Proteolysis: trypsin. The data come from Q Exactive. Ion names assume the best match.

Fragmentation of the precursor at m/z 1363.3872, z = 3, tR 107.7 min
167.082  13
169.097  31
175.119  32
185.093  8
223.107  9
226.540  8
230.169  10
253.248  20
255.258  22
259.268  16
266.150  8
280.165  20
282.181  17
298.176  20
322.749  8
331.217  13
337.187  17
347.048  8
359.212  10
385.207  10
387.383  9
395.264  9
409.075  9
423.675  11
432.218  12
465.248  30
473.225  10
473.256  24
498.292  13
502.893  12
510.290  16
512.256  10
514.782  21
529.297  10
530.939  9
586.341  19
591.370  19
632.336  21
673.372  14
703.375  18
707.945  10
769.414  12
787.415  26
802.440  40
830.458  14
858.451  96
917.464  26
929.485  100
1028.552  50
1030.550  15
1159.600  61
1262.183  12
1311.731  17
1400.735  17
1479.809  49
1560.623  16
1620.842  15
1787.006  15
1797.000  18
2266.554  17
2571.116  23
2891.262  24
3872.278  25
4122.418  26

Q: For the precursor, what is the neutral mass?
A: First m/z − 1.00728, then × 3: 4087.140 Da.

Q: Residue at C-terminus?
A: Arginine, i.e. R.

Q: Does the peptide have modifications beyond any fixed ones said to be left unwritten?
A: Yes. Modification list: a TMT 6/10/11-plex tag on the N-terminus.

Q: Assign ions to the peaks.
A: 175.12 (y1) | 432.22 (y4) | 632.34 (y6) | 703.38 (y7) | 802.44 (y8) | 917.46 (y9) | 1030.55 (y10) | 1311.73 (y13) | 1479.81 (y15) | 359.21 (b1) | 473.26 (b2) | 586.34 (b3) | 673.37 (b4) | 787.42 (b5) | 858.45 (b6) | 929.49 (b7) | 1028.55 (b8) | 1159.60 (b9) | 1400.74 (b11) | 769.41 (b5-H2O) | 331.22 (a1) | 830.46 (a6) | 167.08 (internal-PS-H2O) | 169.10 (internal-PA) | 185.09 (internal-PS) | 266.15 (internal-PAP) | 280.17 (internal-PSL-H2O) | 282.18 (internal-LPA) | 298.18 (internal-PSL) | 337.19 (internal-PAPA) | 395.26 (internal-PALL) | 498.29 (internal-PSLIS) | 510.29 (internal-PALLD) | 230.17 (whole tag)

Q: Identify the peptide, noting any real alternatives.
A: (tmt)-ENISNAAVMIQPSLISYSFNSLPAPALLDVASIAADR
Assignment confidence: 99%

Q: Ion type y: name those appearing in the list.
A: y1, y4, y6, y7, y8, y9, y10, y13 and y15.